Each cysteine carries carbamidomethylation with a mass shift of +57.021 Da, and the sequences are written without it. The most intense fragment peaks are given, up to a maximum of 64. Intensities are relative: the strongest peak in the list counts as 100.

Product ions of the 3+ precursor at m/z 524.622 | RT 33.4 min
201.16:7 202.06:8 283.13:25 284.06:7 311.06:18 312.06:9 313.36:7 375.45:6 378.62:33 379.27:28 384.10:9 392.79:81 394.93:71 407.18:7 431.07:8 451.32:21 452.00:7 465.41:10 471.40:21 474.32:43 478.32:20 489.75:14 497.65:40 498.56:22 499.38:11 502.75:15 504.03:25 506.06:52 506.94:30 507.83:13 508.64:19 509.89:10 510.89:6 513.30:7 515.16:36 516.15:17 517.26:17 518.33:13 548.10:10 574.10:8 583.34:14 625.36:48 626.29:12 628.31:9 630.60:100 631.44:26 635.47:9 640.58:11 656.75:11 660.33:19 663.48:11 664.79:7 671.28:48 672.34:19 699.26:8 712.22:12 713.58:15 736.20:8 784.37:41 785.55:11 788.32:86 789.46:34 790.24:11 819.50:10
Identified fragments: 392.79 b7++; 394.93 y6++; 407.18 y3; 451.32 y7++; 474.32 b8++; 478.32 y4; 508.64 y8++; 583.34 b10++; 625.36 y5; 626.29 y5 13C; 630.60 y10++; 656.75 b11++ or y11-H2O++; 671.28 b6; 672.34 b6 13C; 713.58 b12++ or y12-H2O++; 784.37 b7; 785.55 b7 13C; 788.32 y6; 789.46 y6 13C
Best candidate: KLADQDIYFAFIK [confident]
Modified residues: none
Monoisotopic mass: 1570.8395 Da
Matched intensity: 50%
Bond coverage: 7 of 12
Source protein: GH25 family lysozyme (B2M23_15480, A0AAC9QWC0)
Species: Eubacterium limosum

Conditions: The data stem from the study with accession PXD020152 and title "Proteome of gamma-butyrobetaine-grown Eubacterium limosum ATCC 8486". The origin of the sample is Eubacterium limosum. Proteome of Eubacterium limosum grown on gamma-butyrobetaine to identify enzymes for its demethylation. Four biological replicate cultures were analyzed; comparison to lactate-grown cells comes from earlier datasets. Recorded for this sample: strain: ATCC 8486; genome: CP019962.1; material: cells; treatment: gamma-butyrobetaine as growth substrate; dose: 50 mM; medium: defined anaerobic low salt medium. Enzyme used for proteolysis: trypsin. Which instrument? Orbitrap Fusion. Fragment tolerance: 0.5 m/z.